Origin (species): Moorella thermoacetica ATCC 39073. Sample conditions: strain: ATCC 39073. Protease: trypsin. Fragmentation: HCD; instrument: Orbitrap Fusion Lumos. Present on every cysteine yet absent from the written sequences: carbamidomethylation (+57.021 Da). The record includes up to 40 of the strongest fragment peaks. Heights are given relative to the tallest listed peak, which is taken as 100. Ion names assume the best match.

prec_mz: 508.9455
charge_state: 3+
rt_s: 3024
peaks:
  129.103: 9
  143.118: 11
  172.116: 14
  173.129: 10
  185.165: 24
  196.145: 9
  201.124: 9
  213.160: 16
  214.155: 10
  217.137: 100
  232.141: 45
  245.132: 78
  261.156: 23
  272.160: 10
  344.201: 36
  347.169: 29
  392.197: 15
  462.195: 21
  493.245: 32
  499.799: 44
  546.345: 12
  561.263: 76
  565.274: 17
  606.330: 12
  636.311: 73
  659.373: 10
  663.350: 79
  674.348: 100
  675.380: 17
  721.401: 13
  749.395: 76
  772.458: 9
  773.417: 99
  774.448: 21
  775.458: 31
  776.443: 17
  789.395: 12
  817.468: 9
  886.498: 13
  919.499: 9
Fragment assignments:
261.156 → y2 +NK
392.197 → y3 +M
493.245 → y4 +T
606.330 → y5 +L
663.350 → y6 +G
565.274 → b6
636.311 → b7 +A
749.395 → b8 +L
919.499 → b10 +IG
129.103 → y1-H2O
143.118 → a2
272.160 → a3
721.401 → a8
Peptide: AVEHGAALIGLTMNK (very strong)
Calculated mass: 1523.8130 Da
Matched intensity: 30%
Backbone bonds with an ion: 8 of 14
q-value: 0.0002
Measured neutral mass: 1523.815 Da
Termini: one end was not made by the enzyme